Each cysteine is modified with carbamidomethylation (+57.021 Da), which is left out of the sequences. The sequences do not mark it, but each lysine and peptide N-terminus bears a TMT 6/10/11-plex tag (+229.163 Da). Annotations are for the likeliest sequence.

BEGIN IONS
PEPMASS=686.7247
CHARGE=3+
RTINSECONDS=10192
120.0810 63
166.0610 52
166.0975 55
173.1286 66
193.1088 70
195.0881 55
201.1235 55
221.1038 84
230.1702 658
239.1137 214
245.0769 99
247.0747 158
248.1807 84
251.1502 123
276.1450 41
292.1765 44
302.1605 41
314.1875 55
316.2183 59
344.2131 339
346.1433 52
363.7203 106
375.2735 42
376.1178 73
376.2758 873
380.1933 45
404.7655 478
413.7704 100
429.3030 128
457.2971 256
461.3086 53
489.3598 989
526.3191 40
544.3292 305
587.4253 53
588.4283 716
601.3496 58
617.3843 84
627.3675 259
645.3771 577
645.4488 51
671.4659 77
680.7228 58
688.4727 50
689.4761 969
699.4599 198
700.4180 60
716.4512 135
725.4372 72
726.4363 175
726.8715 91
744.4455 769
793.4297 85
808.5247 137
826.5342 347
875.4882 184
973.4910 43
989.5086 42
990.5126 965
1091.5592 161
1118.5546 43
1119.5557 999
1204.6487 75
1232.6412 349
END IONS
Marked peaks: 376.2758 y1 +K, 489.3598 y2 +L, 588.4283 y3 +V, 689.4761 y4 +T, 826.5342 y5 +H, 413.7704 y5 2+, 344.2131 b1 +N, 457.2971 b2 +L, 544.3292 b3 +S, 645.3771 b4 +T, 744.4455 b5 +V, 875.4882 b6 +M, 990.5126 b7 +D, 1119.5557 b8 +E, 1232.6412 b9 +I, 671.4659 y4-H2O, 808.5247 y5-H2O, 404.7655 y5-H2O 2+, 461.3086 y6-H2O 2+, 526.3191 b3-H2O, 627.3675 b4-H2O, 726.4363 b5-H2O, 973.4910 b7-NH3, 726.8715 b11-H2O 2+, 316.2183 a1, 429.3030 a2, 617.3843 a4, 716.4512 a5, 1091.5592 a8, 1204.6487 a9, 680.7228 p-H2O 3+, 173.1286 int LS-CO, 201.1235 int LS, 221.1038 int HT-H2O, 239.1137 int HT, 245.0769 int DE, 247.0747 int MD, 251.1502 int IH, 346.1433 int VMD, 376.1178 int MDE, 380.1933 int EIH, 230.1702 intact tag
Top hit: NLSTVMDEIHTVLK
Match confidence: 0.99
Modifications: only the fixed ones | Elemental formula: C85[13C]8H158N20[15N]2O27S | Calculated monoisotopic mass: 2057.1597 Da | Share of listed intensity explained: 90% | Bond coverage: 13 of 13 | From protein: Cell division cycle and apoptosis regulator protein 1 (CCAR1, Q8IX12) | Protein positions: 1117-1130 | Taxon: Homo sapiens | Precursor neutral mass: 2057.152 Da | Order not fixed by the main ion series: none

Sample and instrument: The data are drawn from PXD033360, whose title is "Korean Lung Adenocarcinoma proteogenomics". The specimen is from Homo sapiens. Sample conditions: material: lung tissue; clinical group: never-smoker lung adenocarcinoma without EGFR or ALK alteration; extract: tryptic peptides, high-pH reversed-phase fraction, global proteome; fraction: 9. Cleavage enzyme: trypsin. The fragmentation method was HCD, and the measurements were made on Q Exactive.